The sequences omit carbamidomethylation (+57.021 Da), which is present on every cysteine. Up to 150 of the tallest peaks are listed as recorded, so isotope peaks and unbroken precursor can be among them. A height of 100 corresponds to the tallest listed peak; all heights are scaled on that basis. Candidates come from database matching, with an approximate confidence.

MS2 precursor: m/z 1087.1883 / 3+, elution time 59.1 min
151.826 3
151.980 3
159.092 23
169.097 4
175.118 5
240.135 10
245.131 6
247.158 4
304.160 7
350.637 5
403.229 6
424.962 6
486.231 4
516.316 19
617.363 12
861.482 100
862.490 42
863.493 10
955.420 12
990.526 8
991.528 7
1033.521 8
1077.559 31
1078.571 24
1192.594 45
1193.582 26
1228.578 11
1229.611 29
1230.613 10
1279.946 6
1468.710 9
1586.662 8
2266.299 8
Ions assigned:
| m/z | ion |
|---|---|
| 175.12 | y1 +R |
| 304.16 | y2 +E |
| 403.23 | y3 +V |
| 516.32 | y4 +L |
| 617.36 | y5 +T |
| 861.48 | y7 +PF |
| 990.53 | y8 +E |
| 1077.56 | y9 +S |
| 1192.59 | y10 +D |
| 1228.58 | b10 |
| 169.10 | int. PA |
| 240.14 | int. PAA |
| 245.13 | int. PF |
| 159.09 | W immonium |
| 862.49 | y7 iso1 |
| 863.49 | y7 iso2 |
| 991.53 | y8 iso1 |
| 1078.57 | y9 iso1 |
Candidate peptides: {"(+43.01)-VCIYGHLDVQPAALEDGWDSEPFTLVER": 0.90}
Modified residues: carbamylation on the N-terminus
Precursor error: +4.3 ppm
Share of listed intensity explained: 72%
Protein's organism: Homo sapiens
Neutral mass: 3258.543 Da

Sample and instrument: Biological source: Homo sapiens. Method used for fragmentation: HCD.